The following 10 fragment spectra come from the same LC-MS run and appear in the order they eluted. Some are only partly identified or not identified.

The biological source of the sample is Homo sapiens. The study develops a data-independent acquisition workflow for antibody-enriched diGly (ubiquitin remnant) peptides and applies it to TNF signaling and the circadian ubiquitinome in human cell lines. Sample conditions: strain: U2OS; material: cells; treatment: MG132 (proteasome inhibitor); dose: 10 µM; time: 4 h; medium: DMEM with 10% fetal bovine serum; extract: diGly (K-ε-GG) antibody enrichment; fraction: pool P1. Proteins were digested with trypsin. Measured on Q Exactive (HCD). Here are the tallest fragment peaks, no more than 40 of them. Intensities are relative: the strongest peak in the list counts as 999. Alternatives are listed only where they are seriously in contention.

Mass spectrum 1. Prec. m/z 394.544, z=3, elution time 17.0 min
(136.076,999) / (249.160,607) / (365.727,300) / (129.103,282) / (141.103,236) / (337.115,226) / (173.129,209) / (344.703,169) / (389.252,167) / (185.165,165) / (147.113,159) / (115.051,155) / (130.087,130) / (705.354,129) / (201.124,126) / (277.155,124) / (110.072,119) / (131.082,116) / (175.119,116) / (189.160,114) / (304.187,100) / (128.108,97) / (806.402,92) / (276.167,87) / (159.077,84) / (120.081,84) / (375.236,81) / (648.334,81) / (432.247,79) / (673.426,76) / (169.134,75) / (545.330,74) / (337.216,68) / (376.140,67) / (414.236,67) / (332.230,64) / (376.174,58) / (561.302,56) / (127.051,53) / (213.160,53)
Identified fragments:
y1-H2O: 129.103
y1-NH3: 130.087
TG-CO internal: 131.082
imm. Y: 136.076
y1: 147.113
TG internal: 159.077
VT-CO internal: 173.129
IV-CO internal: 185.165
VT internal: 201.124
IV internal: 213.160
a2: 249.160
b2: 277.155
y2: 389.252
y4: 561.302
y5: 648.334
y6: 705.354
y7: 806.402
Shortlist: {"YIVTGSGDK[GG]K": "high"}
Mods: a diglycine remnant of ubiquitin on K9
Bonds covered: 7 of 9
Observed mass: 1180.610 Da

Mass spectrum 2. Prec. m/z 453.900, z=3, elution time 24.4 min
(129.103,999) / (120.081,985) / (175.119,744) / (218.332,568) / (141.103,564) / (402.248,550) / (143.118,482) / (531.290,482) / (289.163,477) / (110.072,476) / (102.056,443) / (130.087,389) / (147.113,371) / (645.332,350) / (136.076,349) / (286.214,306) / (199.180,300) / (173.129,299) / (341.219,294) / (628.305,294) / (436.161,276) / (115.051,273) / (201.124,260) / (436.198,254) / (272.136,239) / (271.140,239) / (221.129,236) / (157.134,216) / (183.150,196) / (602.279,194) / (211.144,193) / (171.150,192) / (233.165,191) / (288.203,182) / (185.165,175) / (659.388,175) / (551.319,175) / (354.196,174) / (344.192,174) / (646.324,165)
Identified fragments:
imm. E: 102.056
y1: 175.119
y2-NH3: 272.136
y2: 289.163
b2: 344.192
y3: 402.248
y4: 531.290
b4: 602.279
y5-NH3: 628.305
y5: 645.332
Shortlist: {"TK[GG]EEINELNR": "high"}
Mods: a diglycine remnant of ubiquitin on K2
Bonds covered: 7 of 9
Observed mass: 1358.678 Da

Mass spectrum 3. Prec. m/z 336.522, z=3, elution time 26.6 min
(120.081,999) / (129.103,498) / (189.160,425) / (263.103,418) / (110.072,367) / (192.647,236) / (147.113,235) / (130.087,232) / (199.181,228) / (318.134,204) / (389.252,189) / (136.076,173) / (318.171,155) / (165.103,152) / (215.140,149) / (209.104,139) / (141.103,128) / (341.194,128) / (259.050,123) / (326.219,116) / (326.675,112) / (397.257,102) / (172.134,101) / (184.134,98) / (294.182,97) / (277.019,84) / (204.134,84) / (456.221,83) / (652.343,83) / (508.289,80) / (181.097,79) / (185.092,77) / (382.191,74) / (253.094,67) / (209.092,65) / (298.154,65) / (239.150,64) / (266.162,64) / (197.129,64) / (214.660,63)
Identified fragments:
imm. H: 110.072
y1-H2O: 129.103
y1-NH3: 130.087
y1: 147.113
a2: 199.181
y2: 204.134
y6++: 326.675
y3: 341.194
y7-H2O++: 382.191
y4: 456.221
y6: 652.343
Shortlist: {"LLEPVDHGK": "fairly high"}
Mods: none
Bonds covered: 5 of 8
Protein: Probable ATP-dependent RNA helicase DDX46 (DDX46, Q7L014)
Organism: Homo sapiens
Observed mass: 1006.544 Da

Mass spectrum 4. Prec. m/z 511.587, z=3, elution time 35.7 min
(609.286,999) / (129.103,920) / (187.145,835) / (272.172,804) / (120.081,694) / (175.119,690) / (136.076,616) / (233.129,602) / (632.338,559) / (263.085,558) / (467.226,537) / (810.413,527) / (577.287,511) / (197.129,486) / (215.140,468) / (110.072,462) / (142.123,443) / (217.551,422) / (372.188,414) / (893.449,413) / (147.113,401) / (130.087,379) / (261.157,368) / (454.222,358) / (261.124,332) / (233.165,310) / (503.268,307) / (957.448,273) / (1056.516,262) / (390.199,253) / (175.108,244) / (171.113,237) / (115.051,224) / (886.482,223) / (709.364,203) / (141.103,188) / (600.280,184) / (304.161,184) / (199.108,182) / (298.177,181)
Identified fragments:
imm. Y: 136.076
y1: 175.119
a2: 187.145
b2-H2O: 197.129
b2: 215.140
b3-H2O: 298.177
y2: 304.161
y3: 467.226
y8-CH4SO++: 577.287
y8-H2O++: 600.280
y8++: 609.286
y4: 709.364
y5: 810.413
y6-CH4SO: 893.449
y6: 957.448
y7-CH4SO: 1056.516
Shortlist: {"ITTPYM[Oxidation]TK[GG]YER": "high"}
Mods: oxidation on M6 and a diglycine remnant of ubiquitin on K8
Bonds covered: 8 of 10
Protein: DNA-directed RNA polymerases I, II, and III subunit RPABC2 (POLR2F, P61218)
Organism: Homo sapiens
Observed mass: 1531.739 Da

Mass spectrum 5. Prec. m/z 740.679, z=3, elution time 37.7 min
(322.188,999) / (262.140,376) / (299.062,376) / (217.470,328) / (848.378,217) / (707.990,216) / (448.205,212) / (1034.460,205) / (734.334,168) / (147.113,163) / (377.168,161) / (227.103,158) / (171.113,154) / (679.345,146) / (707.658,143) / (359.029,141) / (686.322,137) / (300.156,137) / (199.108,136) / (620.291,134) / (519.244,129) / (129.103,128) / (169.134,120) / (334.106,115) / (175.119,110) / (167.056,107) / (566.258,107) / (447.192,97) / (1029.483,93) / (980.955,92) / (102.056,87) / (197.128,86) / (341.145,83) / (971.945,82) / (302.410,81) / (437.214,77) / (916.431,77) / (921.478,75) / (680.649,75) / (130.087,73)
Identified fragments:
imm. E: 102.056
a2: 169.134
y1: 175.119
b2: 197.128
y2: 322.188
PEN internal: 341.145
y3: 437.214
y4: 566.258
y5: 679.345
y16+++: 707.658
y16+++ isotope: 707.990
y6: 921.478
Shortlist: {"VPENTM[Oxidation]HAM[Oxidation]QQK[GG]LEDFR": "fairly high"}
Mods: oxidation on M6, oxidation on M9 and a diglycine remnant of ubiquitin on K12
Bonds covered: 8 of 16
Protein: Alpha-actinin-1 (ACTN1, P12814)
Organism: Homo sapiens
Observed mass: 2219.015 Da

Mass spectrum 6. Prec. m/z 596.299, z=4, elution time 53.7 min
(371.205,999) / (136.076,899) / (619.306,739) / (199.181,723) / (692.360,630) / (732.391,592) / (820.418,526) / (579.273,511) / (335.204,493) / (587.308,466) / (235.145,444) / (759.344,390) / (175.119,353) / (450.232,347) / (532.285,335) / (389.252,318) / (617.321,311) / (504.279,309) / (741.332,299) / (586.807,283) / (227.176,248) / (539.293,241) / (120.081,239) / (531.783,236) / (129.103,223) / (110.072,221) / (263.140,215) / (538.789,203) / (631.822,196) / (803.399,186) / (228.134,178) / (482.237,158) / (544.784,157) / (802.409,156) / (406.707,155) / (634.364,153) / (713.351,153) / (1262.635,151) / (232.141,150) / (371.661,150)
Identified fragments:
imm. H: 110.072
imm. Y: 136.076
y1: 175.119
b7-NH3++: 371.661
y3: 389.252
y4: 504.279
y8++: 544.784
y5: 619.306
y10++: 631.822
y11++: 713.351
y6: 732.391
b7-H2O: 741.332
b7: 759.344
y10: 1262.635
Shortlist: {"YTHAANTVVYSSNK[GG]IDDTIR": "fairly high"}
Mods: a diglycine remnant of ubiquitin on K14
Bonds covered: 9 of 19
Protein: WD repeat-containing protein 82 (WDR82, Q6UXN9)
Organism: Homo sapiens
Observed mass: 2381.167 Da

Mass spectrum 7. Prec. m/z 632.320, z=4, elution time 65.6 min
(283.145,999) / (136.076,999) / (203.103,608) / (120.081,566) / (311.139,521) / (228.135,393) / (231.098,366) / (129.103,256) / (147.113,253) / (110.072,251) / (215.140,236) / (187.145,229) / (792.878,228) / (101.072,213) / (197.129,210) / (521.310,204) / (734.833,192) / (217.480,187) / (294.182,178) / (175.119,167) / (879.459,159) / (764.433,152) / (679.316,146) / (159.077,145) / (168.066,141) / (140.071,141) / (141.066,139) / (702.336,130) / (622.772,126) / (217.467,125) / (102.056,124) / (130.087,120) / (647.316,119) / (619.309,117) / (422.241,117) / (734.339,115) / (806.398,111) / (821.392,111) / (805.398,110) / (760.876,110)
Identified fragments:
imm. Q: 101.072
imm. E: 102.056
imm. H: 110.072
imm. F: 120.081
y1-H2O: 129.103
y1-NH3: 130.087
y1: 147.113
a2: 203.103
VAG internal: 228.135
b2: 231.098
y2: 294.182
y3: 422.241
y4: 521.310
y7: 764.433
y8: 879.459
Shortlist: {"TENNNHINLK[GG]VAGQDGSVVQFK": "fairly high"}
Mods: a diglycine remnant of ubiquitin on K10
Bonds covered: 7 of 21
Protein: Small ubiquitin-related modifier 4 (SUMO4, Q6EEV6)
Organism: Homo sapiens
Observed mass: 2525.251 Da

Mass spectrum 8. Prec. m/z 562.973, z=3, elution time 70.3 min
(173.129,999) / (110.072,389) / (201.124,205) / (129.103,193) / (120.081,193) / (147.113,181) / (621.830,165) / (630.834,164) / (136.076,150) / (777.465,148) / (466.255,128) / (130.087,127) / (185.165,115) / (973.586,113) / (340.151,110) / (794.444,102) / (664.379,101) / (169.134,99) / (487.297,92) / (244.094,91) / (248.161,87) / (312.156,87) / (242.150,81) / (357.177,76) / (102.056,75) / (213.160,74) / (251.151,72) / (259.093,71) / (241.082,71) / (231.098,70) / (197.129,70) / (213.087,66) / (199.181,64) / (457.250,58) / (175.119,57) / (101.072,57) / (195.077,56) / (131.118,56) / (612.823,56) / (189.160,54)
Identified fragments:
imm. Q: 101.072
a1: 102.056
imm. F: 120.081
y1-H2O: 129.103
y1-NH3: 130.087
y1: 147.113
a2: 231.098
b2-H2O: 241.082
b2: 259.093
DPV internal: 312.156
b3-H2O: 340.151
LQD internal: 357.177
y7++: 487.297
y4: 664.379
y5: 777.465
y7: 973.586
Shortlist: {"EEVLQDPVLK[GG]QFK": "fairly high"}
Mods: a diglycine remnant of ubiquitin on K10
Bonds covered: 5 of 12
Protein: Dehydrogenase/reductase SDR family member 1 (DHRS1, Q96LJ7)
Organism: Homo sapiens
Observed mass: 1685.897 Da

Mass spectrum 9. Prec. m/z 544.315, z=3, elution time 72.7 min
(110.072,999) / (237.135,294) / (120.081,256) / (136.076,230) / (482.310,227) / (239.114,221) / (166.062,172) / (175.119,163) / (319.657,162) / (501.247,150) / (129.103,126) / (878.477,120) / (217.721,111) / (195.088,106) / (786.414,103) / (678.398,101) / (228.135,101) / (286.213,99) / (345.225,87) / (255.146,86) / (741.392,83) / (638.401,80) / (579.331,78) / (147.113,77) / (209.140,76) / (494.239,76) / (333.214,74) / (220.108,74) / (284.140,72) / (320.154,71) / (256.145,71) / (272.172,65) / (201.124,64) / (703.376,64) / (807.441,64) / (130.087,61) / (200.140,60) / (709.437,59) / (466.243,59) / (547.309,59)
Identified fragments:
y1: 175.119
b3-NH3: 320.154
y3: 345.225
b4: 579.331
y6-H2O: 638.401
b5: 678.398
y7-H2O: 709.437
b6: 807.441
Shortlist: {"[Gln->pyro-Glu]-QKPK[GG]VEPATPLAVR": "very low", "[Gln->pyro-Glu]-QK[GG]PKVEPATPLAVR": "very low"}
Positional isomers that this scan does not fully resolve.
Observed mass: 1629.923 Da

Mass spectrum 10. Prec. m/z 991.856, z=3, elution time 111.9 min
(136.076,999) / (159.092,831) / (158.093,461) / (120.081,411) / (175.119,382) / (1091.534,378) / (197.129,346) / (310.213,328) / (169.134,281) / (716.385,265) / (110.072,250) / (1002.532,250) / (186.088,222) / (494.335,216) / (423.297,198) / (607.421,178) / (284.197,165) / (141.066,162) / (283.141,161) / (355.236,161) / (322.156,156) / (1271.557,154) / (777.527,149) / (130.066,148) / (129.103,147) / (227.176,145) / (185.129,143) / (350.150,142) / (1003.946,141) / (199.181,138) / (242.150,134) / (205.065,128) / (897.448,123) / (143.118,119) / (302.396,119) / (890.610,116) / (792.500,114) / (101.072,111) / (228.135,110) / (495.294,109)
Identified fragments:
imm. F: 120.081
y1-H2O: 129.103
imm. Y: 136.076
a2: 143.118
GLA internal: 242.150
b3: 284.197
b4: 355.236
y9: 1002.532
Shortlist: {"LGLALNFSVFYYEILNNPELAC[Carbamidomethyl]TLAK": "low"}
Observed mass: 2972.546 Da
Looks chimeric with: NAPVLLALLGIWYINC[Carbamidomethyl]FGC[Carbamidomethyl]ETHAM[Oxidation]LPYDQYLHR (4+, m/z 991.98): y1 175.119, b2 186.088, b3 283.141, b5 495.294, y5 716.385, b8 792.500, y8 1091.534